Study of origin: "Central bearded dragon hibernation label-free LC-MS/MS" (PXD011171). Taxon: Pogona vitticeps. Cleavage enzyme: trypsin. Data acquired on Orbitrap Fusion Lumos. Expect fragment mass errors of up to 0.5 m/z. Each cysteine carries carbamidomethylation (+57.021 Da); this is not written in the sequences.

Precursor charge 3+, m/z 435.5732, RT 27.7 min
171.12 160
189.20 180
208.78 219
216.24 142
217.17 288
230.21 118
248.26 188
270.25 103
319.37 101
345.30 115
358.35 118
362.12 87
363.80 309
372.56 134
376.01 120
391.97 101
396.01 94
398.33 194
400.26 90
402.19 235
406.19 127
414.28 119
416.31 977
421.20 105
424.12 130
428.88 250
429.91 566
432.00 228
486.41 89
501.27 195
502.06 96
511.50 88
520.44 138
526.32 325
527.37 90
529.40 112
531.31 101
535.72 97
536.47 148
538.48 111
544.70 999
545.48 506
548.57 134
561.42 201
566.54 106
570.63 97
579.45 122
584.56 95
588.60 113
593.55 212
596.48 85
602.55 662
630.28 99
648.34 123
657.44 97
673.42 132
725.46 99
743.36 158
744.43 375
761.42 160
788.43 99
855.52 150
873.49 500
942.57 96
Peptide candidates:
- TDSKESLKPATK: very strong, 99%
Mods: none
Formula: C55H97N15O21
Error: -0.4 ppm
Share of listed intensity explained: 51%
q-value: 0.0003
Protein: Microtubule-associated protein 1B (MAP1B, A0A6J0TBL4)
Taxon: Pogona vitticeps
Precursor neutral mass: 1303.698 Da
Order not shown by the fragments: T11-K12
Annotated peaks:
  248.26 y2
  319.37 y3
  416.31 y4
  657.44 y6
  744.43 y7
  873.49 y8
  501.27 y9++
  602.55 y11++
  217.17 b2
  561.42 b5
  648.34 b6
  761.42 b7
  529.40 b10++
  230.21 y2-H2O
  398.33 y4-H2O
  414.28 b4-H2O
  189.20 a2
  363.80 y10+++ or y7-H2O++
  544.70 y10++ or y5
  429.91 p-H2O+++